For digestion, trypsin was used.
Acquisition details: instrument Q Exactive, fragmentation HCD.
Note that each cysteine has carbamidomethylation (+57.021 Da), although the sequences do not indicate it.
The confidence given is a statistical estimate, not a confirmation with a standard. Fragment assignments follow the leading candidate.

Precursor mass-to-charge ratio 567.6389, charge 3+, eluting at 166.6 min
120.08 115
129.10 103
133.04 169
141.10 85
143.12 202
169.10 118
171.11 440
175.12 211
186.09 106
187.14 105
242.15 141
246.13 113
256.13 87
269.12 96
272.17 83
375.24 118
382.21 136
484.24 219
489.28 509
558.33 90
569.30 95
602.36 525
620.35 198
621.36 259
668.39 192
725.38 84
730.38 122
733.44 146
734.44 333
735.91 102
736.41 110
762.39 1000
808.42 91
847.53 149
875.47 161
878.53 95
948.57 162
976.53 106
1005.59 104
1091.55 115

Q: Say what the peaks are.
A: 175.12 = y1; 375.24 = y3; 489.28 = y4; 602.36 = y5; 762.39 = y6; 875.47 = y7; 976.53 = y8; 1091.55 = y9; 730.38 = y13^2+; 171.11 = b2; 242.15 = b3; 725.38 = b8; 808.42 = b9-H2O; 143.12 = a2; 141.10 = internal AP-CO; 169.10 = internal AP; 256.13 = internal PAS; 484.24 = internal PASLD; 133.04 = C(cam) immonium

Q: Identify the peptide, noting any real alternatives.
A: VAAPASLDTLCINSIR (prob. 0.99)

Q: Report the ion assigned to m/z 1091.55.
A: The peak at m/z 1091.55 is the ion y9, which here means the last 9 residues (DTLCINSIR), charge 1+.

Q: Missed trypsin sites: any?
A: Zero missed sites.

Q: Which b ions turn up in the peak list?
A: b2, b3 and b8.